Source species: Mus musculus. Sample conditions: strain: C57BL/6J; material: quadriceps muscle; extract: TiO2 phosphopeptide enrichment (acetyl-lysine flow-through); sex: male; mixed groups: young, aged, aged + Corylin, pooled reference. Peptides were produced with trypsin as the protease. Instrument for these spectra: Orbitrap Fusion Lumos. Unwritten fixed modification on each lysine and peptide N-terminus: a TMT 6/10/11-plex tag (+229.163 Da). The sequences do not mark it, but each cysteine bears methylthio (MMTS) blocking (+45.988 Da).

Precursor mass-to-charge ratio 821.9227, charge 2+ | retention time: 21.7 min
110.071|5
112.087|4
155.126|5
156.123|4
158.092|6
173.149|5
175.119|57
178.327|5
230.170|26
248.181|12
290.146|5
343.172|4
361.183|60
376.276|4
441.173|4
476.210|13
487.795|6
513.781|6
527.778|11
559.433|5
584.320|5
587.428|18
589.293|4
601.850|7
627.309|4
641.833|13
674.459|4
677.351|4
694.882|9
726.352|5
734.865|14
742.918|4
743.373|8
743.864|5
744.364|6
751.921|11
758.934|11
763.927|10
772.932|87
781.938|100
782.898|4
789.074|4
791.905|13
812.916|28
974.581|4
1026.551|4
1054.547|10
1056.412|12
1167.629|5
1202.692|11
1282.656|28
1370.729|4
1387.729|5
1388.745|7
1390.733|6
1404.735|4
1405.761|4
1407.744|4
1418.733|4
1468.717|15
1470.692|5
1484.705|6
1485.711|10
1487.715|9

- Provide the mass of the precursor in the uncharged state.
  That works out to 1641.831 Da: (m/z − 1.00728) × 2.

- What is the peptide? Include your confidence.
  KSY[Phospho]HIDADR
Confidence: 0.99

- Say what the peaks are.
    175.12 y1+
  290.15 y2+
  361.18 y3+
  476.21 y4+
  589.29 y5+
  726.35 y6+
  1056.41 y8+
  587.43 b1+
  674.46 b2+
  1054.55 b4+
  527.78 b4++
  1167.63 b5+
  584.32 b5++
  1282.66 b6+
  641.83 b6++
  677.35 b7++
  1468.72 b8+
  734.87 b8++
  158.09 y1-NH3+
  343.17 y3-H2O+
  559.43 a1+
  1026.55 a4+
  772.93 prec-H3PO4++
  812.92 prec-H2O++
  110.07 immonium H
  112.09 immonium R-NH3
  230.17 tag ion